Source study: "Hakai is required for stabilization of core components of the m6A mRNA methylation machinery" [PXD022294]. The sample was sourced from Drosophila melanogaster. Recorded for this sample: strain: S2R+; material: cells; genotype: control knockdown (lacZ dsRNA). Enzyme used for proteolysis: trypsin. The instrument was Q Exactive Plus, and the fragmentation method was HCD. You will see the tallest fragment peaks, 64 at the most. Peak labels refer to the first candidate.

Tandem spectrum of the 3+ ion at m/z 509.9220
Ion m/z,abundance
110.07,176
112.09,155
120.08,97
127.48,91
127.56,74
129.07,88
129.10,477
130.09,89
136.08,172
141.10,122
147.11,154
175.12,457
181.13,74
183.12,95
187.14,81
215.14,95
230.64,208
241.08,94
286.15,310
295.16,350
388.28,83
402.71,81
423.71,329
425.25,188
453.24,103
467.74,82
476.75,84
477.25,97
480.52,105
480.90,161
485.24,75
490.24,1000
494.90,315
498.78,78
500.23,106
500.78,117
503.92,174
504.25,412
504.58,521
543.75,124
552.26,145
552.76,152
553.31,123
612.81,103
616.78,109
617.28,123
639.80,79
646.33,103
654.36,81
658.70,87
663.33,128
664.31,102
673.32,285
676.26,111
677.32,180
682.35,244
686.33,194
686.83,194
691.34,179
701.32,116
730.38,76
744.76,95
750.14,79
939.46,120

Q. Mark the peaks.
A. y1 175.12 | y3²⁺ 230.64 | y4²⁺ 295.16 | y6²⁺ 423.71 | y8²⁺ 552.26 | y9²⁺ 616.78 | y10²⁺ 673.32 | b1 183.12 | b3 425.25 | b4 553.31 | b5 682.35 | b7 939.46 | b9²⁺ 612.81 | b10²⁺ 677.32 | y2-H2O 286.15 | y5-NH3 701.32 | y8-NH3²⁺ 543.75 | y10-H2O²⁺ 664.31 | a5 654.36 | precursor-H2O³⁺ 503.92 | precursor-NH3³⁺ 504.25 | int. LEQE 500.23 | imm(R-NH3) 112.09 | precursor-NH3³⁺ M+1 504.58 | y8²⁺ M+1 552.76 | y9²⁺ M+1 617.28

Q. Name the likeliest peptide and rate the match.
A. (+26)-RLEQEQEERER (85%)

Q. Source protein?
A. Eukaryotic translation initiation factor 3 subunit A (eIF3a, Q9VN25), residues 614 to 624.